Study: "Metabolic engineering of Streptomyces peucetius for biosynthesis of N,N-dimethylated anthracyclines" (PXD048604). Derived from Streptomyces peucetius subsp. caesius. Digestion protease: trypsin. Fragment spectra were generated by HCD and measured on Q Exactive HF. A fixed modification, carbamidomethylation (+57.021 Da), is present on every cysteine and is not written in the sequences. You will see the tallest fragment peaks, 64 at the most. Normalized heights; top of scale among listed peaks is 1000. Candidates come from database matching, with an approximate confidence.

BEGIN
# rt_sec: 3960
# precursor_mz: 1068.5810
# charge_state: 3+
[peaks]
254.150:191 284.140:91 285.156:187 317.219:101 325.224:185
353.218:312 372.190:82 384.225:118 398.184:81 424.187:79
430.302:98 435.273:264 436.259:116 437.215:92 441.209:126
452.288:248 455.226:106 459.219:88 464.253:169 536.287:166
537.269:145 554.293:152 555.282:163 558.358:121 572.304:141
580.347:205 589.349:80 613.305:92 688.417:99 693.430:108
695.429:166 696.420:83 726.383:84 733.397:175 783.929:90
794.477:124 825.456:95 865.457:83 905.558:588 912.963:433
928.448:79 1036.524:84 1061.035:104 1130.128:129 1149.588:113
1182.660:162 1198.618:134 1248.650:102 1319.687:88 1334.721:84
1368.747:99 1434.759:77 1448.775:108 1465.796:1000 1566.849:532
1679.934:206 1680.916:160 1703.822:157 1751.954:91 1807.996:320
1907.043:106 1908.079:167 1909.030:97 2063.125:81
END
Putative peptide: IGNSTVLMEPVGVVGAITPWNYPLHQIVAK (moderate) or LGNSTVLMEPVGVVGAITPWNYPLHQIVAK (very weak)
These differ only by I and L, which have the same mass.
Annotated peaks under the best match:
317.219	y3
430.302	y4
558.358	y5
695.429	y6
905.558	y8
1182.660	y10
1368.747	y11
1465.796	y12
733.397	y12^2
1566.849	y13
783.929	y13^2
1679.934	y14
1807.996	y16
1907.043	y17
2063.125	y19
1130.128	y21^2
285.156	b3
372.190	b4
572.304	b6
1198.618	b12
1448.775	y12-NH3
455.226	b5-H2O
554.293	b6-H2O
555.282	b6-NH3
928.448	b9-NH3
254.150	internal PVG
284.140	internal PW
353.218	internal PVGV
398.184	internal PWN
452.288	internal PVGVV
589.349	internal PLHQI
688.417	internal PLHQIV